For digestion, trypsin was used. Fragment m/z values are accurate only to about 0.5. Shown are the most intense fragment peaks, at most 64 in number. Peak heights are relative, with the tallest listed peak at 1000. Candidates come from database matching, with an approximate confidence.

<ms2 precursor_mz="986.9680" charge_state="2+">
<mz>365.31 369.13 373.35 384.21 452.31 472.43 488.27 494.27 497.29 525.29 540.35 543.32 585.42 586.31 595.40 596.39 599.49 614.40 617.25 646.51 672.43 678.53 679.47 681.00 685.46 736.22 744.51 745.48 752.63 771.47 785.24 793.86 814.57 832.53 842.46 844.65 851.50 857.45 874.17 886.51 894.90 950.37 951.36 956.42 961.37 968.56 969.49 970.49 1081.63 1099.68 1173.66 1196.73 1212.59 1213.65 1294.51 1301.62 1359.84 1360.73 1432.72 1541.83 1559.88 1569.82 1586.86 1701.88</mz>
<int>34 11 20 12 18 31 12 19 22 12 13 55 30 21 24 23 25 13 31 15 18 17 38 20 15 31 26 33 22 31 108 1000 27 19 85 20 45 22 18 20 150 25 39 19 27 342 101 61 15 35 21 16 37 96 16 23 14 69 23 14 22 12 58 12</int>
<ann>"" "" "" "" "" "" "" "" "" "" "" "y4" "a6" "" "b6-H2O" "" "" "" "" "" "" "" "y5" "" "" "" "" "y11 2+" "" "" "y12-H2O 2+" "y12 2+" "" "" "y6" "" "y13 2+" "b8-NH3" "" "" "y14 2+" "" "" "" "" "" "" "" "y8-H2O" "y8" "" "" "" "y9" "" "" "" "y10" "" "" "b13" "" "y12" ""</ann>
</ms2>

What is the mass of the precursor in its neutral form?
1971.921 Da, found by subtracting 1.00728 from the m/z and multiplying the difference by 2.

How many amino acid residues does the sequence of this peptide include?
Residues: 16.

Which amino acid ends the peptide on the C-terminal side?
K = lysine.

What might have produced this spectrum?
- ALSDPEFNEQYK(+8)EQMK(+8) [confident, 99%]

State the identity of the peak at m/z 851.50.
The peak at m/z 851.50 is the ion y13 2+, which here means the last 13 residues (DPEFNEQYKEQMK), charge 2+.

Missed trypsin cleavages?
Zero.